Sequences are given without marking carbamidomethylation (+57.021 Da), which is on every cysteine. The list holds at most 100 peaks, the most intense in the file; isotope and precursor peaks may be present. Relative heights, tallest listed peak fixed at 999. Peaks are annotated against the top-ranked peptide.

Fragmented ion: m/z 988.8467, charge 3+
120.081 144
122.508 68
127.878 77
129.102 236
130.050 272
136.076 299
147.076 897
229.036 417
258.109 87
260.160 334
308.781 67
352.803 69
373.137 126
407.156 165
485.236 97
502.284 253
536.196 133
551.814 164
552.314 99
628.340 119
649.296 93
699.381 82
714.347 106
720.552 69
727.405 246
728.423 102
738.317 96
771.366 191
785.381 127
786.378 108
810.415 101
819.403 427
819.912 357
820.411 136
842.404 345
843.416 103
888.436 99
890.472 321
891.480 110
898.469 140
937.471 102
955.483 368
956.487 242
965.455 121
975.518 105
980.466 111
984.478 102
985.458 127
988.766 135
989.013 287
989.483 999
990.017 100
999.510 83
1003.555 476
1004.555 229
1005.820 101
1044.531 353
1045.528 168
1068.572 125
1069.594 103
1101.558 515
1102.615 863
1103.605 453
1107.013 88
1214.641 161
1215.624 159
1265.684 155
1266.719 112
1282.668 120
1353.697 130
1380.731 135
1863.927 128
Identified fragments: 147.08 (y1), 260.16 (y2), 1044.53 (y10), 1101.56 (y11), 1214.64 (y12), 628.34 (b8), 727.41 (b9), 890.47 (b10), 1003.56 (b11), 502.28 (b11(2+)), 1102.62 (b12), 551.81 (b12(2+)), 1265.68 (b13), 1380.73 (b14), 819.40 (b16(2+)), 130.05 (y1-17), 810.42 (b16-18(2+)), 258.11 (int(QE)), 373.14 (int(DQE)), 407.16 (int(YDQ)), 536.20 (int(YDQE)), 136.08 (imm Y), 552.31 (b12(2+)+i), 819.91 (b16(2+)+i), 820.41 (b16(2+)+2i), 891.48 (b10+i), 1004.56 (b11+i), 1045.53 (y10+i)
Possible peptides:
1) KGSVAGGAVYLVYDQELLGPSDKSQAALQ (0.90)
Modified residues: none; Formula: C131H210N34O44; Share of listed intensity explained: 52%; Bonds covered: 13 of 28; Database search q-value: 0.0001; From protein: MICOS complex subunit MIC13 (MICOS13, Q5XKP0); Neutral mass: 2963.518 Da; Order not shown by the fragments: K1-A8, Q15-E16, P20-A27

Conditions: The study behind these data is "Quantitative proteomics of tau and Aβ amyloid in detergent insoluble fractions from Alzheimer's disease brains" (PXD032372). Organism of origin: Homo sapiens. The sample: material: frontal cortex; clinical group: Alzheimer's disease. For digestion, Lys-N was used. Instrument and fragmentation method: Orbitrap Eclipse, HCD.